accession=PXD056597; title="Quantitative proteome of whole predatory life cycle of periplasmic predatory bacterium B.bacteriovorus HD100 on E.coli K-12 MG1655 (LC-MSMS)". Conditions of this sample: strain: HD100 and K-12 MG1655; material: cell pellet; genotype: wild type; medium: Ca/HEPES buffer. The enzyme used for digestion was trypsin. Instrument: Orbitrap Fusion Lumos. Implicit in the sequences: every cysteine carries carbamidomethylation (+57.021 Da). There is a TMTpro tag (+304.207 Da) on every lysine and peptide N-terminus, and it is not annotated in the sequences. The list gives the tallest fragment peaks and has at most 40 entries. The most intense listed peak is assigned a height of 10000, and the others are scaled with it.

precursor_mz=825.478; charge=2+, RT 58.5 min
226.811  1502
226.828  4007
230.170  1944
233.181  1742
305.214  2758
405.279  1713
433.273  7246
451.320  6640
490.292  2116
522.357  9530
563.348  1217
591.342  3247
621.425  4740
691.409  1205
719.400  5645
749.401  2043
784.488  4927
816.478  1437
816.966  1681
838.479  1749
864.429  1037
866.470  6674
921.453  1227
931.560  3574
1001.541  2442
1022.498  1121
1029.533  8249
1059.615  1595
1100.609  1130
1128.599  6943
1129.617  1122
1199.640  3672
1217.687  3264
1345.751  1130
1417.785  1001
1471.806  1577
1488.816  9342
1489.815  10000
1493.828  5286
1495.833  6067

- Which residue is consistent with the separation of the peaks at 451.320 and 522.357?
  For a gap of 71.037, the match is alanine (A), with residue mass 71.037.

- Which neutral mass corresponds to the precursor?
  1648.941 Da, found by subtracting 1.00728 from the m/z and multiplying the difference by 2.

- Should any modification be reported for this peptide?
  No.

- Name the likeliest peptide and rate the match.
  1) QGTQFYVAK | very high

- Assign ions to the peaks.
  451.320 = y1; 522.357 = y2; 621.425 = y3; 784.488 = y4; 931.560 = y5; 1059.615 = y6; 1217.687 = y8; 433.273 = b1; 490.292 = b2; 591.342 = b3; 719.400 = b4; 866.470 = b5; 1029.533 = b6; 1128.599 = b7; 1199.640 = b8; 405.279 = a1; 563.348 = a3; 691.409 = a4; 838.479 = a5; 1001.541 = a6; 1100.609 = a7; 816.478 = prec-H2O²⁺; 816.966 = prec-NH3²⁺; 305.214 = whole tag

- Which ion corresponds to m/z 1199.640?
  m/z 1199.640 = b8; the first 8 residues (QGTQFYVA), charge 1+.